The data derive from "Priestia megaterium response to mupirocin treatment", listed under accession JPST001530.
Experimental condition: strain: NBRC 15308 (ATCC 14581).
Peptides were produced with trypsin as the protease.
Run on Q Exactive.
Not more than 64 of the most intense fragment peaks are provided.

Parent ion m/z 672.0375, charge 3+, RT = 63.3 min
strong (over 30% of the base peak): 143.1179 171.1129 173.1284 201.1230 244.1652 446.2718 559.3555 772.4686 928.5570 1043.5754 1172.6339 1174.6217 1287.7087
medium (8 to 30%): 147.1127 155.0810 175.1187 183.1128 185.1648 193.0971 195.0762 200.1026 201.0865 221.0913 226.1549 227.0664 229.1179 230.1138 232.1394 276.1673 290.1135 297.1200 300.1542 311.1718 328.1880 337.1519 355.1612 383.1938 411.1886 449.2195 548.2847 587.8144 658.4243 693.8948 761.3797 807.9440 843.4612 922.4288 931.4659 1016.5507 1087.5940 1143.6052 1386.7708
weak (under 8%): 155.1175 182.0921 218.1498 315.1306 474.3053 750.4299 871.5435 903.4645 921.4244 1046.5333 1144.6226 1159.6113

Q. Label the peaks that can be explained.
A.
y1: 147.1127
a2: 173.1284
b2-18: 183.1128
b2: 201.1230
y2-18: 226.1549
y2: 244.1652
b3-18: 311.1718
internal-QAD: 315.1306
internal-DIV: 328.1880
internal-PEQ-18: 337.1519
internal-PEQ: 355.1612
b4-17: 383.1938
y10^2+: 587.8144
y12^2+: 693.8948
y13^2+: 750.4299
y6: 761.3797
y14^2+: 807.9440
y15^2+: 843.4612
y8: 1016.5507
y9: 1087.5940
y10: 1174.6217
y11: 1287.7087
y12: 1386.7708

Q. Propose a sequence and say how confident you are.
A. {"VTQADIVISAVRPEQYPK": "99%"}
Likely co-fragmented peptide: AVEDGVNVIGLTR (2+), giving b2 171.1129, y1 175.1187, y2 276.1673, b3 300.1542, y4 446.2718, y5 559.3555, y6 658.4243, y7 772.4686, y9 928.5570